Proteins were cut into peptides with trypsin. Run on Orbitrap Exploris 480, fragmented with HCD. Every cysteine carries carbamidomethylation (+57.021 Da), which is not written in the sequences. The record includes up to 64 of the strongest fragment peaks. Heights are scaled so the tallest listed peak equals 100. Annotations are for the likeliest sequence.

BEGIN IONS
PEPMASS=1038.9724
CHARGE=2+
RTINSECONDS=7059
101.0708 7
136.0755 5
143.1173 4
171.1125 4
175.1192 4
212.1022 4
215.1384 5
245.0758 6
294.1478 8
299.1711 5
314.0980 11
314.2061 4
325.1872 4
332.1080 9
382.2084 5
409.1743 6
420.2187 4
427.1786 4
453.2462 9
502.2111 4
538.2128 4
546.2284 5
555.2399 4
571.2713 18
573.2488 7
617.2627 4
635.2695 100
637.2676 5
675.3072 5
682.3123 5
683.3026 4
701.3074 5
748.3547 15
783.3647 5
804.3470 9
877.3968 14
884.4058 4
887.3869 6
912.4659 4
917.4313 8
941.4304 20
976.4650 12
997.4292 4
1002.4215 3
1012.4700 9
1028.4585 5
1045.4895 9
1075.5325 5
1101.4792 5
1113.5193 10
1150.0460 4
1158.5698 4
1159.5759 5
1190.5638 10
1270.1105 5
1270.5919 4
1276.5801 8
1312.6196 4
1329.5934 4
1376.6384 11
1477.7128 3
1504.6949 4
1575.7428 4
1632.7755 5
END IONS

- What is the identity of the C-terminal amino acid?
  Lysine, K.

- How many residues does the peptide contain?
  It contains 18 residues.

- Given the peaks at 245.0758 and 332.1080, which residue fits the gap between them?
  Observed difference: 87.0322. Matching residue: serine (S). Residue mass: 87.0320.

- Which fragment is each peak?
  y5 = 635.2695, y5-CH4SO = 571.2713, y6 = 748.3547, y7 = 877.3968, y8 = 976.4650, y11 = 1376.6384, b3-H2O = 314.0980, y10 = 1190.5638, b3 = 332.1080, y2 = 294.1478, b6 = 573.2488, imm. Q = 101.0708, b2 = 245.0758, y3 = 409.1743, b8 = 887.3869, b10 = 1101.4792, y9 = 1075.5325, b7 = 701.3074, internal LG-CO = 143.1173, y12 = 1504.6949, y8-CH4SO = 912.4659, internal LG = 171.1125, b6-H2O = 555.2399, y5-H2O = 617.2627, b12 = 1329.5934, b4-H2O = 427.1786, b7-H2O = 683.3026, y4 = 538.2128, y13 = 1575.7428, b5 = 502.2111, b9 = 1002.4215

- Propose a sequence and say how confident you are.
  DESLGAQWDVVEIPEDM[Oxidation]K
Match confidence: 0.99
Probably mixed in: TLVYCSEGSPEGFDPSLYTAGTTFDASSR (3+), giving y1 = 175.1192, b2 = 215.1384, b3 = 314.2061, y4 = 420.2187, y6 = 682.3123, y7 = 783.3647, y8 = 884.4058, y9 = 941.4304, b9 = 997.4292, y10 = 1012.4700, y11 = 1113.5193, y12 = 1276.5801